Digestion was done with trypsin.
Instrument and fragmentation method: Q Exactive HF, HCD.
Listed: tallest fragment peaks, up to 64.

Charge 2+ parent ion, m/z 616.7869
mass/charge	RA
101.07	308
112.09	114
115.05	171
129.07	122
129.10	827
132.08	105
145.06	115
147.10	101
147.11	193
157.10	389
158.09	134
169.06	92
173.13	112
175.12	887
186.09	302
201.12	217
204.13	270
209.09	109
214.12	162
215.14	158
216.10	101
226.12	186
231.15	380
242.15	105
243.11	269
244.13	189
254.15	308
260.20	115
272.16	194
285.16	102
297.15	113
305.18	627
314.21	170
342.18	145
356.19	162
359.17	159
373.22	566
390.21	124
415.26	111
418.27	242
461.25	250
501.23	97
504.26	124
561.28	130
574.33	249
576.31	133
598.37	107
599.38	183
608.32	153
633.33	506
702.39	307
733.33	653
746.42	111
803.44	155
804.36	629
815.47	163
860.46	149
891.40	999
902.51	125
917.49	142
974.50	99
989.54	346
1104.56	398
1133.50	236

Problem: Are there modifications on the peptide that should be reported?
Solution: Negative.

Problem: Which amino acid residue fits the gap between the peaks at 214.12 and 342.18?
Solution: Here the gap is 128.06, a match for glutamine (Q) with its residue mass of 128.06.

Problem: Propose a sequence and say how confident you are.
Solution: VGGQSADGGMPTR
Confidence in the match: firm

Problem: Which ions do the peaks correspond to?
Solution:
| m/z | ion |
|---|---|
| 175.12 | y1+ |
| 373.22 | y3+ |
| 504.26 | y4+ |
| 561.28 | y5+ |
| 733.33 | y7+ |
| 804.36 | y8+ |
| 891.40 | y9+ |
| 1133.50 | y12+ |
| 157.10 | b2+ |
| 214.12 | b3+ |
| 342.18 | b4+ |
| 158.09 | y1-NH3+ |
| 356.19 | y3-NH3+ |
| 501.23 | y10-H2O++ |
| 129.10 | a2+ |
| 243.11 | internal GGQ |
| 101.07 | imm Q |
| 112.09 | imm R-NH3 |

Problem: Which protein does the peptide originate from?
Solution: Uncharacterized protein (CHLRE_04g216000v5, A0A2K3DTQ6), residues 422 to 434.